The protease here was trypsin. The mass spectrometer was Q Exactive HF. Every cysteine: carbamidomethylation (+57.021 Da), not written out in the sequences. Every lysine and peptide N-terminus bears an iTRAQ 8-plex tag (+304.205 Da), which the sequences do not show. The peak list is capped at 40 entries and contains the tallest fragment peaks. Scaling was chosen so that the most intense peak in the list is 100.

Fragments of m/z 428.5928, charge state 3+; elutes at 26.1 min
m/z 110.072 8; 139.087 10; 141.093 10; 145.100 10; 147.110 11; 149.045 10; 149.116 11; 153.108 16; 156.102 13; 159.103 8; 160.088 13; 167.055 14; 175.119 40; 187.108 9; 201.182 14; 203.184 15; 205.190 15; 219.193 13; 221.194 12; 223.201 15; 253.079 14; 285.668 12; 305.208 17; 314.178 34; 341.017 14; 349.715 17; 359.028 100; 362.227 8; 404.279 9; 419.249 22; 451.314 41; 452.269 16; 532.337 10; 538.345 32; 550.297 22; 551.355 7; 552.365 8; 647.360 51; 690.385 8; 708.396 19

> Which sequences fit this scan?
GGLDVSK (highly likely, 90%)

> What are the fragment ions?
y1 (451.314) | y2 (538.345) | b1 (362.227) | b2 (419.249) | b3 (532.337) | b4 (647.360) | intact tag (305.208)

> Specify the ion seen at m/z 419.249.
Identity of m/z 419.249: b2 - the first 2 residues (GG), charge 1+.